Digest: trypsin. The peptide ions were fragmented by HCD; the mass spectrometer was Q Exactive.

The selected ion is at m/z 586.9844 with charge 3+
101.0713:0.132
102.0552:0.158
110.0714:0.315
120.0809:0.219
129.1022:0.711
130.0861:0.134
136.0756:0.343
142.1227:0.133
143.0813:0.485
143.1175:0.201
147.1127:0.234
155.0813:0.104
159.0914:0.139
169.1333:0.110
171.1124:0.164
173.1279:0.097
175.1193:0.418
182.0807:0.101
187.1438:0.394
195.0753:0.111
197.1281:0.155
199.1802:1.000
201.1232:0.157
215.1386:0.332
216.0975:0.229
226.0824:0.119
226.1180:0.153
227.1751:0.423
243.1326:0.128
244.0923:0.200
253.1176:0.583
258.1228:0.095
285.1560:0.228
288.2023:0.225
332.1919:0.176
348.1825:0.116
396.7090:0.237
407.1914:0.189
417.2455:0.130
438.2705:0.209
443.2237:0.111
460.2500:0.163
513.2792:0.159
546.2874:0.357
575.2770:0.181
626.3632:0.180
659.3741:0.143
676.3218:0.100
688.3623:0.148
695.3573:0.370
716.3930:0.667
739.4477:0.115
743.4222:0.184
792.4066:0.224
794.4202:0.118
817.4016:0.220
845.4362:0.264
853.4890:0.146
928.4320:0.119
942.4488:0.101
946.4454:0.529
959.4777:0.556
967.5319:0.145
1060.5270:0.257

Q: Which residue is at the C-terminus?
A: R, that is, arginine.

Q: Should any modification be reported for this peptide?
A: None.

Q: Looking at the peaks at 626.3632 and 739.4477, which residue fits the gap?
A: For a gap of 113.0845, the match is leucine or isoleucine (L/I), with residue mass 113.0841.

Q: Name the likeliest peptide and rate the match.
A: RINELLNNPPSAHQR
Match probability: 99%

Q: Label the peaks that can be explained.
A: {"175.1193": "y1", "695.3573": "y6", "110.0714": "immonium H", "396.7090": "y7^2", "792.4066": "y7", "626.3632": "b5", "513.2792": "b4", "102.0552": "immonium E", "688.3623": "y12^2", "853.4890": "b7", "967.5319": "b8", "101.0713": "immonium Q", "348.1825": "y6^2", "739.4477": "b6"}

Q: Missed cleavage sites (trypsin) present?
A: Count: 1. Location: after R1.

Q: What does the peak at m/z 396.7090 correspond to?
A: The ion observed at m/z 396.7090 is y7^2. It represents the last 7 residues (PPSAHQR), charge 2+.

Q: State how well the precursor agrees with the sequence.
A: The theoretical value, m/z 586.9834, yields a relative error of +1.6 ppm.

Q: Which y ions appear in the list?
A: y1, y6, y7 and y12.